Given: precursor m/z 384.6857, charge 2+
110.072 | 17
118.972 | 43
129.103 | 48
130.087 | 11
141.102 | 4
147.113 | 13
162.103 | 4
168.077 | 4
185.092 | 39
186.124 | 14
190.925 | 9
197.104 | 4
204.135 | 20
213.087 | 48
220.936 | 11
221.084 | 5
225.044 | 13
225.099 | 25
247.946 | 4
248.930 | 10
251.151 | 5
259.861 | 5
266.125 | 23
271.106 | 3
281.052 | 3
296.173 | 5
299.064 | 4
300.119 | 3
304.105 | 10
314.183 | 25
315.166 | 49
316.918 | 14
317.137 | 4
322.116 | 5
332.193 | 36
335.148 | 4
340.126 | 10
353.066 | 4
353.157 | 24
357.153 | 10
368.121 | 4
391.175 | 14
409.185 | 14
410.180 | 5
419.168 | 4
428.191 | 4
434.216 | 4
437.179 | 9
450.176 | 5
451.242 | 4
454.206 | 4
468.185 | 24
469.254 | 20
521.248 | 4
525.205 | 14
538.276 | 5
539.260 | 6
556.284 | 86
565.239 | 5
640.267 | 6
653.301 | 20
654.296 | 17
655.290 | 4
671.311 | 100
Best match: PDSHQGK [near certain, 99%]
Formula: C31H49N11O12
Error: +0.8 ppm
Intensity explained: 74%
Backbone bonds with an ion: 6 of 6
From protein: Glutamine--tRNA ligase (QARS1, P47897)
Residues: 753-759
Stretches of unproven order: none
Explained peaks:
110.072,imm. H
129.103,y1-18
130.087,y1-17
147.113,y1
185.092,a2
186.124,y2-18
197.104,int(SH-28)
204.135,y2
213.087,b2
225.099,int(SH)
266.125,int(HQ)
300.119,b3
314.183,y3-18
315.166,y3-17
322.116,int(DSH-18)
332.193,y3
335.148,int(SHQ-18)
340.126,int(DSH)
353.157,int(SHQ)
409.185,a4
410.180,int(SHQG)
419.168,b4-18
437.179,b4
451.242,y4-18
468.185,int(DSHQ)
469.254,y4
538.276,y5-18
539.260,y5-17
556.284,y5
565.239,b5
653.301,y6-18
671.311,y6

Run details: The specimen is from Homo sapiens. Peptides were fragmented with HCD.